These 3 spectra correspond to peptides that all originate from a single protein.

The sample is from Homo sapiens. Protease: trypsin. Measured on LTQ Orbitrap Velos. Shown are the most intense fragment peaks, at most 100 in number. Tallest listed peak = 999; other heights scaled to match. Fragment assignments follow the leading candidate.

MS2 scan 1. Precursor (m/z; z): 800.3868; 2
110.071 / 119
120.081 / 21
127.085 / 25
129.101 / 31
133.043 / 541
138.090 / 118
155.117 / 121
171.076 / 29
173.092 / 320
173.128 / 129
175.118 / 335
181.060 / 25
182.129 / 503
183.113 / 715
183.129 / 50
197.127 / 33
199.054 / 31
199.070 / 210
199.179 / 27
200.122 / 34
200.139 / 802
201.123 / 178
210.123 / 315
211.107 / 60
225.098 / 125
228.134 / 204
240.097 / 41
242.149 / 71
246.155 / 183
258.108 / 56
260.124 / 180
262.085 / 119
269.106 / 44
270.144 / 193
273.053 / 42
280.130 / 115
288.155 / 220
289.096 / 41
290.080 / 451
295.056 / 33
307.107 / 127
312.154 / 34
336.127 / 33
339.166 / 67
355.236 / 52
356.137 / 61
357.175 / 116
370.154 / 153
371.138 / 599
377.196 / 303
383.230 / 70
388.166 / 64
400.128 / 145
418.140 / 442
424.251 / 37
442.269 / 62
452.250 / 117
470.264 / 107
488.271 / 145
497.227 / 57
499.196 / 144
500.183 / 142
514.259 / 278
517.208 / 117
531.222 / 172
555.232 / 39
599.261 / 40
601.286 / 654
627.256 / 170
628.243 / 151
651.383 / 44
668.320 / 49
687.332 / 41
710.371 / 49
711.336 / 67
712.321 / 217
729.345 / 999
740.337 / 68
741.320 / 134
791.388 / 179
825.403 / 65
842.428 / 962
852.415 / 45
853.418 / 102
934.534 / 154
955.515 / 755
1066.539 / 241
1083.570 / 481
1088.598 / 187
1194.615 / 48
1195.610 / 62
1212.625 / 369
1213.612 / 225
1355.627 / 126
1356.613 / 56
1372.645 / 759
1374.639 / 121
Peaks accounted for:
175.118 y1
246.155 y2
377.196 y3
514.259 y4
601.286 y5
729.345 y6
842.428 y7
955.515 y8
1083.570 y9
1212.625 y10
1372.645 y11
228.134 b2
388.166 b3
517.208 b4
497.227 y4-NH3
711.336 y6-H2O
712.321 y6-NH3
825.403 y7-NH3
1066.539 y9-NH3
1194.615 y10-H2O
1355.627 y11-NH3
210.123 b2-H2O
211.107 b2-NH3
370.154 b3-H2O
371.138 b3-NH3
499.196 b4-H2O
500.183 b4-NH3
627.256 b5-H2O
628.243 b5-NH3
740.337 b6-H2O
741.320 b6-NH3
853.418 b7-H2O
200.139 a2
791.388 precursor-H2O++
225.098 internal SH
240.097 internal EQ-H2O
242.149 internal QL
258.108 internal EQ
262.085 internal C(+57.02)E-CO
269.106 internal HM
290.080 internal C(+57.02)E
355.236 internal QLI
356.137 internal SHM
400.128 internal C(+57.02)EQ-H2O
418.140 internal C(+57.02)EQ
442.269 internal LIQS
531.222 internal C(+57.02)EQL
110.071 immonium H
133.043 immonium C(cam)
1195.610 y10-H2O isotope
Peptide candidates:
1) QVC(+57.02)EQLIQSHMAR (99%)

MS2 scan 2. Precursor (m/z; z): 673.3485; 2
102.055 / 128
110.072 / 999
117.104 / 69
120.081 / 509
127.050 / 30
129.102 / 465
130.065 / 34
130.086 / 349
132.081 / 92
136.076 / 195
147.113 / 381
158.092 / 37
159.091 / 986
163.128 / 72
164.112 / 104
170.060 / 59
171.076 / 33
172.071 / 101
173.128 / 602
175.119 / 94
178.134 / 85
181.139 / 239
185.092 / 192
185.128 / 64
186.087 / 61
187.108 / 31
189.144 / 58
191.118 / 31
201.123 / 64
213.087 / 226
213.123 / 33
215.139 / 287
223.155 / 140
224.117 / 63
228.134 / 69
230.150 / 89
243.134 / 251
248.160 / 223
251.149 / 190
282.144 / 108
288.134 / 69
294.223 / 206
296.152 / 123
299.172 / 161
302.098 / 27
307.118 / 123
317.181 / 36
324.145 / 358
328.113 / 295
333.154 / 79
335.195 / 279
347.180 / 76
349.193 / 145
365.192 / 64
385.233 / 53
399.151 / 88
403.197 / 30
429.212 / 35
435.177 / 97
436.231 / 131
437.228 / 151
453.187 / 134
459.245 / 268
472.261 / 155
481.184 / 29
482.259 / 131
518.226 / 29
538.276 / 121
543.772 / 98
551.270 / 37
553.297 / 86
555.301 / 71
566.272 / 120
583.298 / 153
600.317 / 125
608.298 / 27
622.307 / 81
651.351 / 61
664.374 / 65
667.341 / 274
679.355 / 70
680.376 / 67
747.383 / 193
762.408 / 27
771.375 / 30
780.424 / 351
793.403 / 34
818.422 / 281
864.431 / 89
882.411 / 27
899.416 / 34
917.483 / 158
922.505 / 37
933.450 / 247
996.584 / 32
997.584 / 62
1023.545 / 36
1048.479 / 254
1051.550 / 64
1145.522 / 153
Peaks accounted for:
147.113 y1
248.160 y2
335.195 y3
482.259 y4
553.297 y5
667.341 y6
780.424 y7
917.483 y8
459.245 y8++
243.134 b2
429.212 b3
566.272 b4
679.355 b5
793.403 b6
864.431 b7
129.102 y1-H2O
130.086 y1-NH3
230.150 y2-H2O
317.181 y3-H2O
762.408 y7-H2O
543.772 y9-NH3++
608.298 y10-NH3++
215.139 a2
538.276 a4
158.092 internal NA-CO
186.087 internal NA
223.155 internal HL-CO
228.134 internal LN
251.149 internal HL
296.152 internal WH-CO
299.172 internal LNA
324.145 internal WH
333.154 internal NAF
365.192 internal HLN
435.177 internal EWH-H2O
436.231 internal HLNA
437.228 internal WHL
453.187 internal EWH
551.270 internal WHLN
102.055 immonium E
110.072 immonium H
120.081 immonium F
159.091 immonium W
Peptide candidates:
1) IEWHLNAFSTK (99%)

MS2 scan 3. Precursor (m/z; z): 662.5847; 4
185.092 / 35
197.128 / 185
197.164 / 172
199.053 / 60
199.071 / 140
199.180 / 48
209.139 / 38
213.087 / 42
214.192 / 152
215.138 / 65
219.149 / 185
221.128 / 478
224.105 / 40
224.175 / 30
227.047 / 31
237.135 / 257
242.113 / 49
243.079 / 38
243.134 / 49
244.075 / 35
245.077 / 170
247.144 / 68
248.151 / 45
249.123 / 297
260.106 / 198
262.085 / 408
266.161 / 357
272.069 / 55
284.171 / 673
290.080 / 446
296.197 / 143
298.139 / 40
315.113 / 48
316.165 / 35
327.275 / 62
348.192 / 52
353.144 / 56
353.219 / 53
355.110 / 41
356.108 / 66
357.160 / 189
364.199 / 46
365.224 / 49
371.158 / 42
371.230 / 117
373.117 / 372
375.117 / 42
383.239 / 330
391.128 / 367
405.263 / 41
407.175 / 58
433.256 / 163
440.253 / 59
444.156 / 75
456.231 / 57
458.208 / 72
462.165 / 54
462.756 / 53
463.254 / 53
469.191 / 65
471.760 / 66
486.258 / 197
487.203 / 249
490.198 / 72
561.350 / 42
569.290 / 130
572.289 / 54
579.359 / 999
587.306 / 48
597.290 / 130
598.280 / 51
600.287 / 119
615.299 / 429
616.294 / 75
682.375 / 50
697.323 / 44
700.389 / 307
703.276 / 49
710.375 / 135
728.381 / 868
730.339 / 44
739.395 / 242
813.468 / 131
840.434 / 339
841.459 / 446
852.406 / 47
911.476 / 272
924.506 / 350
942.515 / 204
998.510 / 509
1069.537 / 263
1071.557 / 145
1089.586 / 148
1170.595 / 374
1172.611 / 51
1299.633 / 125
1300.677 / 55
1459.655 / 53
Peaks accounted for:
284.171 y2
383.239 y3
579.359 y5
739.395 y6
840.434 y7
911.476 y8
998.510 y9
1069.537 y10
1170.595 y11
1299.633 y12
1459.655 y13
730.339 y13++
371.230 b3
486.258 b4
615.299 b5
728.381 b6
841.459 b7
942.515 b8
471.760 b8++
1089.586 b9
266.161 y2-H2O
224.175 b2-H2O
353.219 b3-H2O
597.290 b5-H2O
598.280 b5-NH3
710.375 b6-H2O
924.506 b8-H2O
462.756 b8-H2O++
463.254 b8-NH3++
1071.557 b9-H2O
214.192 a2
587.306 a5
700.389 a6
813.468 a7
197.128 internal PV
209.139 internal VH-CO
215.138 internal IT
219.149 internal FV-CO
221.128 internal TF-CO
237.135 internal VH
243.134 internal IE
244.075 internal TC(+57.02)-H2O
245.077 internal ED
247.144 internal FV
249.123 internal TF
260.106 internal VC(+57.02)
262.085 internal TC(+57.02)
272.069 internal C(+57.02)E-H2O
290.080 internal C(+57.02)E
296.197 internal PVV
348.192 internal TFV
357.160 internal C(+57.02)PV
373.117 internal C(+57.02)ET-H2O
391.128 internal C(+57.02)ET
407.175 internal FVC(+57.02)
433.256 internal PVVH
458.208 internal TC(+57.02)PV
462.165 internal C(+57.02)ETA
487.203 internal IEDE
490.198 internal VC(+57.02)ET
Peptide candidates:
1) KIEDELITFVC(+57.02)ETASATC(+57.02)PVVHK (99%)

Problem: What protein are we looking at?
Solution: Collagen alpha-1(XIV) chain (COL14A1, Q05707).